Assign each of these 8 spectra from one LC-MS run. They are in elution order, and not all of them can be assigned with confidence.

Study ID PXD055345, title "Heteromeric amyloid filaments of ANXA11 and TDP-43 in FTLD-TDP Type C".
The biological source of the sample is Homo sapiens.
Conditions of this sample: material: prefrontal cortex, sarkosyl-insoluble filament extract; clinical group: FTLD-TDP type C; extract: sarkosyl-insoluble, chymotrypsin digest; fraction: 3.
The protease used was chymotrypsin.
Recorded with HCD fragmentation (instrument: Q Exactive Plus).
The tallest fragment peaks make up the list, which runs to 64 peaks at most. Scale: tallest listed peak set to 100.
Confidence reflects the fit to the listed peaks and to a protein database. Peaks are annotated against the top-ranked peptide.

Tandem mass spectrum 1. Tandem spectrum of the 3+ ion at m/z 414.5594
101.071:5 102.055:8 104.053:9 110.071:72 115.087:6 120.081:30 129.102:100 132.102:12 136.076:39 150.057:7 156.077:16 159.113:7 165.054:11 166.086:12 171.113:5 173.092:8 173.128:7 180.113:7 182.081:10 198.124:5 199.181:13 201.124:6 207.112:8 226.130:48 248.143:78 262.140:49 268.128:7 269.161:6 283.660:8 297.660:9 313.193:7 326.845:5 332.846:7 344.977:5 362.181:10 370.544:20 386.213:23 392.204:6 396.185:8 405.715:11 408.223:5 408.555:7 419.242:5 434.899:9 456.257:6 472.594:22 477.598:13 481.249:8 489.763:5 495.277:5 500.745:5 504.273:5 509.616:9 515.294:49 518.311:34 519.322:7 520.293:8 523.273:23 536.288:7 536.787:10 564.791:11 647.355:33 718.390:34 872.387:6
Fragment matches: none
Matches: no reliable match

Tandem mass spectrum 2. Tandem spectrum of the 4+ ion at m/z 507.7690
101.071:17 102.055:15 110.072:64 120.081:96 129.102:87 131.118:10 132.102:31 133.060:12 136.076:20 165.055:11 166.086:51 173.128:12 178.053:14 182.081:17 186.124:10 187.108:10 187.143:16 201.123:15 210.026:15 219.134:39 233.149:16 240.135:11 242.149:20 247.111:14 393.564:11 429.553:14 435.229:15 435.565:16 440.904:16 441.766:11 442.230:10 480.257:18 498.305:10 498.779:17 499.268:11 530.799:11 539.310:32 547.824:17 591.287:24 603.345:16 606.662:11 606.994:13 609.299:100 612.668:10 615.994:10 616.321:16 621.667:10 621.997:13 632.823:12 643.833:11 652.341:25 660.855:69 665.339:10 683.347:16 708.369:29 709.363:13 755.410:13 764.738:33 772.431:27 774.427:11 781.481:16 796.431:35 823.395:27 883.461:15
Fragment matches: {"101.071": "Q immonium", "102.055": "E immonium", "110.072": "H immonium", "120.081": "F immonium", "166.086": "y(1)", "173.128": "internal LS-CO", "201.123": "internal LS", "240.135": "b(2)-H2O", "440.904": "b(12)+++", "480.257": "y(4)", "530.799": "b(10)-NH3++", "539.310": "b(10)++", "591.287": "y(5)-H2O", "603.345": "b(11)++", "609.299": "y(5)", "621.667": "b(17)+++", "621.997": "b(17)+++ M+1", "652.341": "b(12)-NH3++", "660.855": "b(12)++", "708.369": "y(6)", "823.395": "y(7)"}
Matches:
1) KEGIHVRLSGQDVERGTF: very likely, 90%
Residues the ladder does not order: K1-G10, R15-T17

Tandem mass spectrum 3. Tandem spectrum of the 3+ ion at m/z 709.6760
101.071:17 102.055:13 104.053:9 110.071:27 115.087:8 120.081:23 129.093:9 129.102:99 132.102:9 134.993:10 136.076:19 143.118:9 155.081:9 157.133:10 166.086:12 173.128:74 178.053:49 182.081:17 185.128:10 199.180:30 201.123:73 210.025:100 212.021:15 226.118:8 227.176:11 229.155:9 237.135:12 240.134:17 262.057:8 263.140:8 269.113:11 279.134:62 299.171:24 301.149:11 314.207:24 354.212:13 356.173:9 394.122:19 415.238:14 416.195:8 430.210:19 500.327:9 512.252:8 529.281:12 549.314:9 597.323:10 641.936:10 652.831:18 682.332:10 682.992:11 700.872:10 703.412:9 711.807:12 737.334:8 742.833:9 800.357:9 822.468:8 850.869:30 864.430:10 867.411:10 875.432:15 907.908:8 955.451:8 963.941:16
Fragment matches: {"102.055": "E immonium", "110.071": "H immonium", "120.081": "F immonium", "136.076": "Y immonium", "173.128": "a(2)", "182.081": "y(1)", "201.123": "b(2)", "279.134": "y(2)", "314.207": "b(3)", "742.833": "y(12)++", "850.869": "y(14)++", "875.432": "y(7)", "963.941": "y(16)++"}
Matches:
1) TVLITDENDNHPHFSKPY: very likely, 90%
Residues the ladder does not order: T1-V2, T5-D6, E7-H11, P12-K16

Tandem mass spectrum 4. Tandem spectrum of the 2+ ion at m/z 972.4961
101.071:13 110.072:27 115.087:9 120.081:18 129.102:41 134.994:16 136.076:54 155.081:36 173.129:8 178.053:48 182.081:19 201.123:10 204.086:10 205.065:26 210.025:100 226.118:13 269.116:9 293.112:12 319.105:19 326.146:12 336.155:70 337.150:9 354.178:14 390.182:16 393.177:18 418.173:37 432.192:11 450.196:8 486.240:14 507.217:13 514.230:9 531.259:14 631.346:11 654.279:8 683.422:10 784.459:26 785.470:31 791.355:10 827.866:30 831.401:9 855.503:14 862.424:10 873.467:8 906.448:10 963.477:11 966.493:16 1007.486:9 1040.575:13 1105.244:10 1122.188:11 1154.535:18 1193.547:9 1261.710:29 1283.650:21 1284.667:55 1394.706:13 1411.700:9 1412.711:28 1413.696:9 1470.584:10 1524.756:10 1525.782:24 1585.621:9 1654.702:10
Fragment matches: none
Matches: no reliable match

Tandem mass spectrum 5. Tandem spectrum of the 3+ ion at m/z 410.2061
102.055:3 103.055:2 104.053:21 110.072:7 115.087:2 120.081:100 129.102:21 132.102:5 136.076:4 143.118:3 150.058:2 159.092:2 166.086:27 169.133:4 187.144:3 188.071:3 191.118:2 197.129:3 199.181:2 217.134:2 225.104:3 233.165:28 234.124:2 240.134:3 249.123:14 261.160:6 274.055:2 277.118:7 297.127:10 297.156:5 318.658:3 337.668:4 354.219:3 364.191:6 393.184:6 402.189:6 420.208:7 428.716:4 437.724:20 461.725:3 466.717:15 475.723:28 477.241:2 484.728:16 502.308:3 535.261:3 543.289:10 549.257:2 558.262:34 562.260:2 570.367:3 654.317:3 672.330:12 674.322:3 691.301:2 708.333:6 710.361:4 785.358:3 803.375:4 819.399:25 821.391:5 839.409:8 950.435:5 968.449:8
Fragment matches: {"102.055": "E immonium", "104.053": "M immonium", "120.081": "F immonium", "166.086": "y(1)", "233.165": "a(2)", "249.123": "internal FE-CO", "261.160": "b(2)", "277.118": "internal FE", "297.127": "y(2)", "420.208": "y(6)++", "475.723": "y(7)-H2O++", "484.728": "y(7)++", "543.289": "internal EREK", "549.257": "y(8)-H2O++", "558.262": "y(8)++", "562.260": "internal FEER", "710.361": "y(5)", "821.391": "y(6)-H2O", "839.409": "y(6)", "950.435": "y(7)-H2O", "968.449": "y(7)"}
Matches:
1) LFEEREKMF: near certain, 98%
Residues the ladder does not order: R5-K7

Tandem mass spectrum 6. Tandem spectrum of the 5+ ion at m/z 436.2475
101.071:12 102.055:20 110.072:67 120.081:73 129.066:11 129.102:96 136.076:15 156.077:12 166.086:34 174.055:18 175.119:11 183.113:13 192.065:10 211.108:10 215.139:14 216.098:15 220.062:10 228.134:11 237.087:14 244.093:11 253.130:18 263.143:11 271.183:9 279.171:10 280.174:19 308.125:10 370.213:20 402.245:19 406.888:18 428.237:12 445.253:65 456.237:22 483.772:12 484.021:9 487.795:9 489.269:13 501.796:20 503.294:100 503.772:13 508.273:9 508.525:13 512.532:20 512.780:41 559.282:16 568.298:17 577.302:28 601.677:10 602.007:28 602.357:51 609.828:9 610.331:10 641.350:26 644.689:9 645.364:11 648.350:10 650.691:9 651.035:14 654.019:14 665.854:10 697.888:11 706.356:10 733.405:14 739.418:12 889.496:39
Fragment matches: none
Matches: no peptide assigned

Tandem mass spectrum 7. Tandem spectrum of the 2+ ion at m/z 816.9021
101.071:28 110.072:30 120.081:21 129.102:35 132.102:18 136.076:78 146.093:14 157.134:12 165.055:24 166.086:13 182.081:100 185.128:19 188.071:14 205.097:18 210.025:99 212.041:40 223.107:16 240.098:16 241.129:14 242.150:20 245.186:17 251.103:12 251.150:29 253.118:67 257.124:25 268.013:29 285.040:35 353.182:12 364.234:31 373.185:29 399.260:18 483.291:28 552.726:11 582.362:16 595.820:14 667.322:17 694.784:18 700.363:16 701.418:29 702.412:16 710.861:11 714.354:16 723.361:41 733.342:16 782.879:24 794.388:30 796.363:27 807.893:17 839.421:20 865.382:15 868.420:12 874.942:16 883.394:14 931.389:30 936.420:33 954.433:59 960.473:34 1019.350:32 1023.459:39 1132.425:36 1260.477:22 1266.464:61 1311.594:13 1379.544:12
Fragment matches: none
Matches: no confident match

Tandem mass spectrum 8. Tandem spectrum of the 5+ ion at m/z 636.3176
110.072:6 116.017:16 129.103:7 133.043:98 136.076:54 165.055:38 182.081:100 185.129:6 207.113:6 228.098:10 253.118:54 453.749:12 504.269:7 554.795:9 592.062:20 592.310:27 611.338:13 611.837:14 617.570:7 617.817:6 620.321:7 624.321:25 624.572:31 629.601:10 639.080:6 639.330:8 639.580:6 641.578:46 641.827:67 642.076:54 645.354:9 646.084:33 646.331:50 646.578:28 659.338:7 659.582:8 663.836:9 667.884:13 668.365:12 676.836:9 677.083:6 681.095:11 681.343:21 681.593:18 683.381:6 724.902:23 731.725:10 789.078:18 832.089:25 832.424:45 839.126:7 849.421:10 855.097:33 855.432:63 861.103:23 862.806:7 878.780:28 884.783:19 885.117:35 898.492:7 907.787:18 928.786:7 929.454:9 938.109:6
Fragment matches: {"110.072": "H immonium", "133.043": "C(cam) immonium", "136.076": "Y immonium", "182.081": "y(1)", "253.118": "y(2)", "453.749": "b(8)++", "504.269": "b(9)++", "554.795": "b(10)++", "611.338": "b(11)++", "611.837": "b(11)++ M+1", "667.884": "b(12)++", "724.902": "b(13)++", "731.725": "b(19)+++", "789.078": "b(21)+++", "832.089": "b(22)+++", "832.424": "b(22)+++ M+1", "861.103": "b(23)+++", "884.783": "b(24)+++", "885.117": "b(24)+++ M+1", "898.492": "b(16)++"}
Matches:
1) SRNSKPVHTTILNPHIHLM(+15.99)GDESAC(+57.02)IAY: near certain, 98%
Residues the ladder does not order: S1-H8, P14-I16, H17-M19, G20-D21, C25-I26